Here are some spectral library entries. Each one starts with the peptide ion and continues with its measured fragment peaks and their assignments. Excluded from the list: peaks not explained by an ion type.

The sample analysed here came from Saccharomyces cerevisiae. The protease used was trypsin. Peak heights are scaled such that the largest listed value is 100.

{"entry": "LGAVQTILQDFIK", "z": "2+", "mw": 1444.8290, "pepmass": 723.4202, "peakList": [[129.103,9,"y1-H2O"],[130.087,8,"y1-NH3"],[143.118,15,"a2"],[147.113,14,"y1"],[171.112,53,"b2"],[228.134,28,"internal VQ"],[242.150,100,"b3"],[260.196,9,"y2"],[357.176,17,"internal LQD"],[407.268,11,"y3"],[522.288,25,"y4"],[650.354,20,"y5"],[763.436,65,"y6"],[876.519,40,"y7"],[977.568,73,"y8"],[1088.607,44,"y9-NH3"],[1105.625,67,"y9"]]}
Conf.: secure, 99%

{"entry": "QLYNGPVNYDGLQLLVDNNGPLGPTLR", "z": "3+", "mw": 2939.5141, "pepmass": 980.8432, "peakList": [[175.119,27,"y1"],[214.154,18,"a2"],[242.150,32,"b2"],[336.118,17,"internal YDG"],[486.305,33,"y4"],[519.253,16,"b4"],[543.326,70,"y5"],[559.255,22,"b5-NH3"],[753.462,42,"y7"],[772.387,13,"b7"],[810.482,67,"y8"],[924.523,26,"y9"],[1038.569,53,"y10"],[1136.567,16,"y11-NH3"],[1137.576,22,"y11-NH3 M+1"],[1153.590,87,"y11"],[1154.596,100,"y11 M+1"],[1204.517,19,"b11-NH3"],[1221.557,34,"b11"],[1235.635,30,"y12-NH3"],[1252.666,66,"y12"],[1253.670,79,"y12 M+1"],[1365.746,23,"y13"],[1366.746,38,"y13 M+1"]]}
Conf.: secure, 99%

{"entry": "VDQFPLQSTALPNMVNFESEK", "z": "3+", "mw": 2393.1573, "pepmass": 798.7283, "peakList": [[339.203,28,"internal PLQ"],[343.157,48,"b3"],[363.188,23,"y3"],[391.161,14,"internal DQF"],[490.230,20,"b4"],[597.779,15,"y10^2"],[700.364,12,"b6"],[753.343,50,"y6"],[828.416,14,"b7"],[839.387,11,"y15-NH3^2"],[852.410,25,"y7"],[983.446,35,"y8"],[1097.497,26,"y9"],[1177.532,14,"y10-NH3"],[1194.545,100,"y10"]]}
Conf.: secure, 99%